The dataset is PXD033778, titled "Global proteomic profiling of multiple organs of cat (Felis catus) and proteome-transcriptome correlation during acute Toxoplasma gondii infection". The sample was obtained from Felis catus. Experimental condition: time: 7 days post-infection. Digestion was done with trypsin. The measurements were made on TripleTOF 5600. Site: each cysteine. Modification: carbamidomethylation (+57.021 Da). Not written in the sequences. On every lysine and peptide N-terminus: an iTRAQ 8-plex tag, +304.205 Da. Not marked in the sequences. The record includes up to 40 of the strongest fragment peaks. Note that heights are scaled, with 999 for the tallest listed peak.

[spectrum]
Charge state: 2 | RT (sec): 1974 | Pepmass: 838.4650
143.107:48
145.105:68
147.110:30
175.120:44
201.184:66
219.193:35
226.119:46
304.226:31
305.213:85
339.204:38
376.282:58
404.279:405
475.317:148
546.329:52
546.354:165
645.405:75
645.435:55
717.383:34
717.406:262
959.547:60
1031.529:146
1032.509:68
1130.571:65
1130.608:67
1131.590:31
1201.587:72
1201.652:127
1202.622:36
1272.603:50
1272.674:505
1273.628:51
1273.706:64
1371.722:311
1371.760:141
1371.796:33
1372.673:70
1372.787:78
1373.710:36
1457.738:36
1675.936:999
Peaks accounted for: {"y1+ +R": 175.120, "y6+": 717.406, "y9+ +GQE": 1031.529, "y10+ +V": 1130.608, "y11+ +A": 1201.652, "y12+ +A": 1272.674, "b1+ +V": 404.279, "b2+ +A": 475.317, "b3+ +A": 546.354, "b4+ +V": 645.435, "b7+ +GQE": 959.547, "a1+": 376.282, "parent+": 1675.936, "PQ internal": 226.119, "PQL internal": 339.204, "intact tag": 305.213}
Proposed peptide: VAAVGQEPQLFGR - 90%
PTMs: only the fixed ones
Molecular formula: C68[13C]7H122N21[15N]O21
Calculated monoisotopic mass: 1674.9360 Da
Share of listed intensity explained: 67%
Cleavages seen: 6 of 12
From protein: Antigen peptide transporter 1 (TAP1, M3WC96)
Position in protein: 581-593
Taxon: Felis catus
Measured neutral mass: 1674.915 Da
Stretches of unproven order: G5-E7, P8-G12